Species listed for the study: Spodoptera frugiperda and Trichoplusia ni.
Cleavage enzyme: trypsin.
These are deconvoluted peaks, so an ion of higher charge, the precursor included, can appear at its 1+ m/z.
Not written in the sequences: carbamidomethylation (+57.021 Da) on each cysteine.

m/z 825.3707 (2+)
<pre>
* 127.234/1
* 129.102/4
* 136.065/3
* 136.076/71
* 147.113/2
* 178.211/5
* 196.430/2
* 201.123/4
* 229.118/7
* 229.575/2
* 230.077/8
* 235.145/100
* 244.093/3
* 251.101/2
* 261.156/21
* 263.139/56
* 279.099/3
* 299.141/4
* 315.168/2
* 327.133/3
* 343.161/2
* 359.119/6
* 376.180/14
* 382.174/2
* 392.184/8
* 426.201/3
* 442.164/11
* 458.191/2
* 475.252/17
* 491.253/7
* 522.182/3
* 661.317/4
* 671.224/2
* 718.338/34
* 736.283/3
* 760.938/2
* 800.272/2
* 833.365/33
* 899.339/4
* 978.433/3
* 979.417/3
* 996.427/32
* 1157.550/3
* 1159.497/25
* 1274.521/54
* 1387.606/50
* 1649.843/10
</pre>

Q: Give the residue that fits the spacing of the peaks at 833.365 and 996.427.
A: A residue mass of 163.063, that of tyrosine (Y), matches the observed gap of 163.062.

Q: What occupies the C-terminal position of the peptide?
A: It is lysine (K).

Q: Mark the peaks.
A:
147.11,y1
261.16,y2
376.18,y3
475.25,y4
661.32,y6
718.34,y7
833.37,y8
996.43,y9
1159.50,y10
1274.52,y11
1387.61,y12
263.14,b2
491.25,b4
129.10,y1-H2O
235.15,a2
201.12,internal-ID-CO
229.12,internal-ID
230.08,internal-DN
244.09,internal-GGE
251.10,internal-DY-CO
279.10,internal-DY
299.14,internal-YY-CO
327.13,internal-YY
343.16,internal-GGEV
359.12,internal-DGGE
392.18,internal-IDY
442.16,internal-DYY
458.19,internal-EVDN
136.08,immonium Y

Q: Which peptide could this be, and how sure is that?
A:
1. YVIDYYDGGEVDNK: 99%

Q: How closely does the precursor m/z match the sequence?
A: The computed m/z is 825.3701; the error is therefore +0.7 ppm.